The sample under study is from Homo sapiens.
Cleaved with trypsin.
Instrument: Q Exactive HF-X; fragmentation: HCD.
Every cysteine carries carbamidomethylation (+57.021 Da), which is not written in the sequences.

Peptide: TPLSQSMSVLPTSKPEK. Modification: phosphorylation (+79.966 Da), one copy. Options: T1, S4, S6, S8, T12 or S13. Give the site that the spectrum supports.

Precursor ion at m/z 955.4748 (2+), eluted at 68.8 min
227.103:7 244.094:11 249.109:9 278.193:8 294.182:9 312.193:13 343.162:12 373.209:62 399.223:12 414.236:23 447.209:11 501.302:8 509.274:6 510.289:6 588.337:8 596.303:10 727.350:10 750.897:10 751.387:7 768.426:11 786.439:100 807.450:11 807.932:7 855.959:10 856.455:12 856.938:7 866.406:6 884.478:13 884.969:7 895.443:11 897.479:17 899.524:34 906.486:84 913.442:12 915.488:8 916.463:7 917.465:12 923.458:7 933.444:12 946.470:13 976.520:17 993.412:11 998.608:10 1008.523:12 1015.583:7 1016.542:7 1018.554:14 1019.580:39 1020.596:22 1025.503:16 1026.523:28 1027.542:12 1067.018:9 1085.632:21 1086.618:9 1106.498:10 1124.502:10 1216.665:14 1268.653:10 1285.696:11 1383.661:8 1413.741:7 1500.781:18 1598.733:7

Site = S6; peptide = TPLSQS(ph)MSVLPTSKPEK. Supporting ion data: b4 at 399.223 and y12 at 1383.661. Fit: S6, not S4. Supporting ion data: y10 at 1085.632 and y11 at 1216.665. Fit: S6, not S8. Placement on S6 fits b3 at 312.193, b4 at 399.223 and y12 at 1383.661; placement on T1 does not.

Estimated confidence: high
What each peak is: 373.209 (y3); 501.302 (y4); 588.337 (y5); 786.439 (y7); 899.524 (y8); 1085.632 (y10); 1216.665 (y11); 1383.661 (y12); 1598.733 (y14); 312.193 (b3); 399.223 (b4); 1124.502 (b10); 768.426 (y7-18); 1285.696 (y12-98); 1413.741 (y13-98); 1500.781 (y14-98); 750.897 (y14-98(2+)); 855.959 (y16-98(2+)); 294.182 (b3-18); 509.274 (b5-18); 596.303 (b6-98); 727.350 (b7-98); 913.442 (b9-98); 993.412 (b9-18); 1026.523 (b10-98); 1106.498 (b10-18); 906.486 (p-98(2+)); 946.470 (p-18(2+)); 227.103 (int. PE); 414.236 (int. PTSK); 856.455 (y16-98(2+) isotope)